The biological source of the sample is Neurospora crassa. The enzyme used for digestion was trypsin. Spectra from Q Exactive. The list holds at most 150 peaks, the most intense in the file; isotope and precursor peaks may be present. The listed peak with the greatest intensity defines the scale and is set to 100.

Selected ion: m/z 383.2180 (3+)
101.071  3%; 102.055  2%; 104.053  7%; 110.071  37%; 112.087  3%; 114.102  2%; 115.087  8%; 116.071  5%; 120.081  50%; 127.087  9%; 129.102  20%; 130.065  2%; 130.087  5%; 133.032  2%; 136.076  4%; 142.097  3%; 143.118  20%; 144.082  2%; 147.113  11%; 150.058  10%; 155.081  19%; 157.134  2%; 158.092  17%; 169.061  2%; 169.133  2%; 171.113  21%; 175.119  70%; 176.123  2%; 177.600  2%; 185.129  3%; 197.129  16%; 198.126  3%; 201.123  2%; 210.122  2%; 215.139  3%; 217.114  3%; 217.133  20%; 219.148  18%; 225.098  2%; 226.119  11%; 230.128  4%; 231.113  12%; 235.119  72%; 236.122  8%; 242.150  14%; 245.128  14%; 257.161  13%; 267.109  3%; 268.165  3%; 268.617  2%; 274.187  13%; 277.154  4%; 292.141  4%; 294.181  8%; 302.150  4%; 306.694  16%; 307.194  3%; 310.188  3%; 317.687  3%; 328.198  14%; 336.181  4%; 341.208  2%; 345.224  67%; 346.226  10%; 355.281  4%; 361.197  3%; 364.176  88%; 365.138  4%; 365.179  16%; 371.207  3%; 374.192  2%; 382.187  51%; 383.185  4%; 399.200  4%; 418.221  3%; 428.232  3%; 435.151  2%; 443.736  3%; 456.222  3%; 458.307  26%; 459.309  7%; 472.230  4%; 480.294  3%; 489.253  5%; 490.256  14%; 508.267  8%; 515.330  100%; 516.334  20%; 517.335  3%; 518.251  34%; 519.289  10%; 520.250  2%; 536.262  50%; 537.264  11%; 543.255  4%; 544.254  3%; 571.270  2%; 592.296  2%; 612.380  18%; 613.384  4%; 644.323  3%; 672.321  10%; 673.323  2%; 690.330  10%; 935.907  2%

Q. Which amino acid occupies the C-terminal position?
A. Residue: arginine (R).

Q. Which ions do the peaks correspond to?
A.
imm. H	110.071
imm. R-NH3	112.087
imm. F	120.081
internal-PG-CO	127.087
internal-GI-CO	143.118
internal-PG	155.081
internal-IA-CO	157.134
y1-NH3	158.092
internal-GI	171.113
y1	175.119
y1 M+1	176.123
internal-IA	185.129
internal-PF-CO	217.133
b2	235.119
b2 M+1	236.122
internal-GIA	242.150
internal-PF	245.128
y2-NH3	257.161
internal-PGI	268.165
y2	274.187
internal-FPG	302.150
y6++	306.694
y6++ M+1	307.194
y3-NH3	328.198
y3	345.224
y3 M+1	346.226
b3-H2O	364.176
b3-H2O M+1	365.179
internal-PFPG	399.200
y4	458.307
y4 M+1	459.309
a5	508.267
y5	515.330
y5 M+1	516.334
y5 M+2	517.335
b5-H2O	518.251
b5	536.262
b5 M+1	537.264
y6	612.380
y6 M+1	613.384
b7-H2O	672.321
b7-H2O M+1	673.323
b7	690.330

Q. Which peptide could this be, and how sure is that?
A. {"HPFPGPGIAVR": "99%"}

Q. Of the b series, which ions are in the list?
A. b2, b5 and b7.

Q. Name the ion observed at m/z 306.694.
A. The ion at m/z 306.694 is y6++, corresponding to the last 6 residues (PGIAVR), charge 2+.

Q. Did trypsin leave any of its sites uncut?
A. Missed cleavages: none.

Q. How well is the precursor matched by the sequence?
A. Calculation gives m/z 383.2172, hence an error of +2.1 ppm.